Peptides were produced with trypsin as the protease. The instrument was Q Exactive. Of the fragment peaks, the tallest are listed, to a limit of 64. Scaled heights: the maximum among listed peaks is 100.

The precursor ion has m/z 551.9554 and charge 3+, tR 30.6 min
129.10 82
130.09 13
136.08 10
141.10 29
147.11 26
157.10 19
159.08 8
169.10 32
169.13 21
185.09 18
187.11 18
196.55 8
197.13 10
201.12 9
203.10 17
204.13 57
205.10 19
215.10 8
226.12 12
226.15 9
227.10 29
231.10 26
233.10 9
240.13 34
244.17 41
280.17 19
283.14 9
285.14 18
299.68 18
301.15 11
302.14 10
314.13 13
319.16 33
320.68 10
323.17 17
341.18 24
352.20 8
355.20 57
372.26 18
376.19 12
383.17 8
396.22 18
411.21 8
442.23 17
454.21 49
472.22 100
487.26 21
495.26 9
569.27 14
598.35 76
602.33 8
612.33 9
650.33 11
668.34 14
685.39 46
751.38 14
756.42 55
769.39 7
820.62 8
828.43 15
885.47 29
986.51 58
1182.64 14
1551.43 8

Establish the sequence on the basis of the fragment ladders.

At charge 3+, a precursor m/z of 551.9554 gives a neutral mass of 1652.844 Da.

y-ion ladder, read starting at the C-terminus, from H2O plus a proton (19.018):
y1 147.11: +128.09 = K
y2 244.17: +97.06 = P
y3 372.26: +128.09 = K
y5 598.35: +226.09 = a gap that fits E + P (order open)
y6 685.39: +87.04 = S
y7 756.42: +71.03 = A
y8 885.47: +129.05 = E
y9 986.51: +101.04 = T
y11 1182.64: +196.13 = a gap that fits P + V (order open)
Final y -> MH+: 471.21 = residues left unassigned

b series read N-terminus first; origin at a proton (1.007):
b2 169.10: +168.09 = a gap that fits A + P (order open)
b3 240.13: +71.03 = A
b4 341.18: +101.05 = T
b5 472.22: +131.04 = M
b6 569.27: +97.05 = P
b7 668.34: +99.07 = V
b8 769.39: +101.05 = T

That gives [168.09 Da]ATMPVTEAS[226.09 Da]KPK; these steps do not settle the rest.

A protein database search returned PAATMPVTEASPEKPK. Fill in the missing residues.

168.09 Da is PA, whose residues add up to 168.090.
226.09 Da is PE, whose residues add up to 226.095.
Peptide mass: 1652.844 Da (calculated).

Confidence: 99%
Matched peaks: 147.11 (y1), 244.17 (y2), 372.26 (y3), 598.35 (y5), 299.68 (y5^2), 685.39 (y6), 756.42 (y7), 885.47 (y8), 986.51 (y9), 1182.64 (y11), 169.10 (b2), 240.13 (b3), 341.18 (b4), 472.22 (b5), 569.27 (b6), 668.34 (b7), 769.39 (b8), 129.10 (y1-H2O), 130.09 (y1-NH3), 226.15 (y2-H2O), 323.17 (b4-H2O), 454.21 (b5-H2O), 650.33 (b7-H2O), 751.38 (b8-H2O), 141.10 (a2), 157.10 (int. SP-CO), 159.08 (int. AS), 169.13 (int. PV-CO), 185.09 (int. SP), 197.13 (int. PV), 201.12 (int. VT), 203.10 (int. TE-CO), 205.10 (int. TM-CO), 227.10 (int. PE), 231.10 (int. TE), 233.10 (int. TM), 302.14 (int. TEA), 314.13 (int. SPE), 355.20 (int. PEK), 442.23 (int. SPEK)